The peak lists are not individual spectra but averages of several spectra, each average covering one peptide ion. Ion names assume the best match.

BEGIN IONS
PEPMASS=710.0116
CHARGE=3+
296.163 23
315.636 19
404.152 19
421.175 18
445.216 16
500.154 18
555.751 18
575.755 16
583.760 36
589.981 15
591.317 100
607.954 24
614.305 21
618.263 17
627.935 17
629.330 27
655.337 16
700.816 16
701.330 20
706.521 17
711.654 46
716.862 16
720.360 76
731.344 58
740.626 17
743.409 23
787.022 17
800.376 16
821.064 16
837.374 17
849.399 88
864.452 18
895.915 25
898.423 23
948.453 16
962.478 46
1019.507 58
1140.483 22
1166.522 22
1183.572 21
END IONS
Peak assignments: {"591.317": "y5", "849.399": "y7", "720.360": "y6", "731.344": "b7", "1019.507": "y9", "962.478": "y8", "296.163": "y5++", "1166.522": "b11", "618.263": "b6", "800.376": "b8-H2O"}
Candidate: VAVC[+57.0215]GMISQYGLEEPYGVR (0.90)
PTMs: carbamidomethylation on C4
Chemical formula: C93H146N24O29S2
Theoretical neutral mass: 2127.0129 Da
Share of listed intensity explained: 45%
Bond coverage: 7 of 18
Order not shown by the fragments: V1-M6, S8-Y10, P15-R19

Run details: Source organism: Zea mays. Ions fragmented via CID.